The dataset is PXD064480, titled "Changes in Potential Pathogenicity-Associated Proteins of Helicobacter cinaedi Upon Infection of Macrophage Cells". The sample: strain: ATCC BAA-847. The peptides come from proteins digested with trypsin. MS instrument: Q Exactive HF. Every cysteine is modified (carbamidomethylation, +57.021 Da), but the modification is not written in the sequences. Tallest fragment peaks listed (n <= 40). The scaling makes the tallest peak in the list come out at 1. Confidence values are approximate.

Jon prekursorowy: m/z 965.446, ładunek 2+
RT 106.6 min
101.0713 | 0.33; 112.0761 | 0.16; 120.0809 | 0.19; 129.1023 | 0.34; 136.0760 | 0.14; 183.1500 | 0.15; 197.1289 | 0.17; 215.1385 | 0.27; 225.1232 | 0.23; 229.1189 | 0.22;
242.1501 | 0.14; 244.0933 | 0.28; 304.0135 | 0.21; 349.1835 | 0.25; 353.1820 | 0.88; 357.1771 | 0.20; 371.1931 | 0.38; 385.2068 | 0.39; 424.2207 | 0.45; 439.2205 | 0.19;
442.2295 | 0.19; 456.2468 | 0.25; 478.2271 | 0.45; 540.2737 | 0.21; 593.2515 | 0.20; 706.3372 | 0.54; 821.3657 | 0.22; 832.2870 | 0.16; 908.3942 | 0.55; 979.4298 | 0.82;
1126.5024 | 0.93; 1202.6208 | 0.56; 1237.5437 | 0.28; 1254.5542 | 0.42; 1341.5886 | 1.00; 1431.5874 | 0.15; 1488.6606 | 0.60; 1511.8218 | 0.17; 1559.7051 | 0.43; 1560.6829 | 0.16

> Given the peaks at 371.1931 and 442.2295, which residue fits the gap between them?
The residue matching the gap of 71.0364 is alanine (A), residue mass 71.0371.

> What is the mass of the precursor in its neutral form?
Result 1928.877 Da; calc: (m/z − 1.00728) × 2.

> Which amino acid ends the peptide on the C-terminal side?
It is arginine (R).

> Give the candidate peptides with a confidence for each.
ELQAFSQFASDLDESSR
Certainty: 99%
Other candidates: none close

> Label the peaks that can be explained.
349.1835 y3+
478.2271 y4+
593.2515 y5+
706.3372 y6+
821.3657 y7+
908.3942 y8+
979.4298 y9+
1126.5024 y10+
1254.5542 y11+
1341.5886 y12+
1488.6606 y13+
1559.7051 y14+
371.1931 b3+
442.2295 b4+
1237.5437 y11-NH3+
225.1232 b2-H2O+
353.1820 b3-H2O+
424.2207 b4-H2O+
215.1385 a2+
229.1189 int DL
242.1501 int LQ
101.0713 Q immonium
120.0809 F immonium

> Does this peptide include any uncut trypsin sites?
Missed cleavages: none.

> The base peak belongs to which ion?
What appears at m/z 1341.5886 is y12+, namely the last 12 residues (SQFASDLDESSR), charge 1+.

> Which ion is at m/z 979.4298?
m/z 979.4298 = y9+; the last 9 residues (ASDLDESSR), charge 1+.

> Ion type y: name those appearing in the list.
y3, y4, y5, y6, y7, y8, y9, y10, y11, y12, y13 and y14.